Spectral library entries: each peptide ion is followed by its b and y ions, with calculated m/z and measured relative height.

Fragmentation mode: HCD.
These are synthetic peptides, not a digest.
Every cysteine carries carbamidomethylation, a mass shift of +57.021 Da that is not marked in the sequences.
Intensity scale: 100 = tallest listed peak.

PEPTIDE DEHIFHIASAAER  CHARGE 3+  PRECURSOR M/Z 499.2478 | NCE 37
175.12	59	y1
245.08	4	b2
304.16	3	y2
375.20	9	y3
382.14	45	b3
390.18	19	b6++
427.73	9	y8++
446.24	15	y4
446.72	2	b7++
495.22	34	b4
501.26	3	y9++
533.27	59	y5
604.30	100	y6
642.29	29	b5
717.39	26	y7
779.35	14	b6
854.45	5	y8
1001.52	6	y9

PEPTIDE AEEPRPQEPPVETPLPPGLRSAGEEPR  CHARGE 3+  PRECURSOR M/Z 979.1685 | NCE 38
175.12	27	y1
201.09	10	b2
272.17	100	y2
330.13	4	b3
401.21	5	y3
517.75	6	b9++
566.28	5	b10++
583.28	9	b5
633.33	12	y12++
658.32	4	y6
738.40	5	y14++
745.35	4	y7
788.93	11	y15++
808.39	3	b7
937.44	32	b8
951.51	4	y18++
961.49	2	b18++
1000.03	14	y19++
1168.61	6	y11
1177.11	6	y22++
1230.61	4	b11
1265.66	7	y12
1268.15	6	b24++
1332.67	7	b25++
1359.65	9	b12
1432.73	3	y26++

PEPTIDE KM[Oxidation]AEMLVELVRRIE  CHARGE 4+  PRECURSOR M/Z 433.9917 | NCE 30
148.06	2	y1
238.61	1	b4++
276.14	1	b2
338.54	1	y8+++
347.17	3	b3
393.25	9	y6++
457.77	38	y7++
476.22	20	b4
507.31	100	y8++
563.85	53	y9++
607.26	21	b5
629.37	9	y10++
720.34	5	b6

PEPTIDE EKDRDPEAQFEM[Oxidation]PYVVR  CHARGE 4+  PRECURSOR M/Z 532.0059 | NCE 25
175.12	2	y1
274.19	5	y2
317.19	35	y5++
322.65	4	b5++
357.17	1	b9+++
373.26	21	y3
390.71	8	y6++
435.70	1	b7++
449.21	5	b11+++
471.22	4	b8++
498.22	21	b12+++
535.25	25	b9++
536.32	10	y4
608.78	35	b10++
633.37	100	y5
644.30	13	b5
673.30	45	b11++
741.35	1	b6
746.82	21	b12++
780.41	5	y6

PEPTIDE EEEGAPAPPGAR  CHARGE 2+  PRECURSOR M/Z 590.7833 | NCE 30
175.12	1	y1
259.09	7	b2
333.19	10	y7++
388.14	1	b3
400.23	3	y4
445.16	2	b4
497.28	19	y5
516.19	4	b5
568.32	3	y6
665.37	100	y7
736.41	4	y8
793.43	11	y9
922.47	7	y10

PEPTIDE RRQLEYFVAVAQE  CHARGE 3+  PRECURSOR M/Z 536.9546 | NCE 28
148.06	22	y1
276.12	8	y2
347.16	3	y3
497.27	4	b7++
546.80	15	b8++
582.32	81	b9++
631.85	100	b10++
667.37	64	b11++
731.40	31	b12++

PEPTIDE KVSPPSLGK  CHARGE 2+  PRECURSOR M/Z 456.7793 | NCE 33
147.11	9	y1
204.13	19	y2
228.17	10	b2
299.68	4	y6++
315.20	6	b3
317.22	9	y3
404.25	4	y4
412.26	1	b4
501.30	28	y5
596.34	5	b6
598.36	91	y6
685.39	100	y7
709.42	3	b7
766.45	5	b8
784.46	24	y8

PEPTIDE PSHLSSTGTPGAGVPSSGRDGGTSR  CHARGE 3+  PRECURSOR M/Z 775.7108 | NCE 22
322.15	16	b3
435.24	32	b4
477.24	7	y5
522.27	13	b5
538.76	9	y11++
609.30	5	b6
616.80	4	y13++
710.35	9	b7
729.36	35	y16++
779.88	10	y17++
808.39	33	y18++
858.92	20	y19++
868.42	10	b9
902.43	39	y20++
945.95	100	y21++
1002.49	32	y22++